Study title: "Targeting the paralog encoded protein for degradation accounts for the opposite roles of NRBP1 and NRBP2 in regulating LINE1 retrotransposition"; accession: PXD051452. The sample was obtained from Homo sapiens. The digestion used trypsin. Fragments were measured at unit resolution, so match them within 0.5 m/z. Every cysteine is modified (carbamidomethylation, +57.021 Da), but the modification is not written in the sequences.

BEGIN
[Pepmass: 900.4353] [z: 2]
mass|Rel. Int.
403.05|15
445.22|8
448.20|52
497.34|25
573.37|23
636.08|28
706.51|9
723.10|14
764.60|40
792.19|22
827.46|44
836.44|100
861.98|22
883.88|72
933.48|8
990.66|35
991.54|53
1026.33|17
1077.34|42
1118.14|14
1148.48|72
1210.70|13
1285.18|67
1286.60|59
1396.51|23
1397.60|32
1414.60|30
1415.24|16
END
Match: KEKEHASGSGAQSEAAGR, probability 90%
Mods: none
Monoisotopic mass: 1798.8558 Da
Precursor mass error: +0.1 ppm
Backbone bonds with an ion: 7 of 17
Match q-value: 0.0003
Protein: Nuclear mitotic apparatus protein 1 (NUMA1, Q14980)
Location: 1097-1114
Protein's organism: Homo sapiens
Measured neutral mass: 1798.856 Da
Stretches of unproven order: E2-K3, E4-H5, S9-Q12, S13-R18
Interpreted peaks:
b4-H2O 497.34
y6-NH3 573.37
b6-NH3 706.51
b6 723.10
b7-H2O 792.19
y17++ 836.44
y10 933.48
y11 990.66
y12 1077.34
y13 1148.48
b12 1210.70
y15-H2O 1396.51
y15 1414.60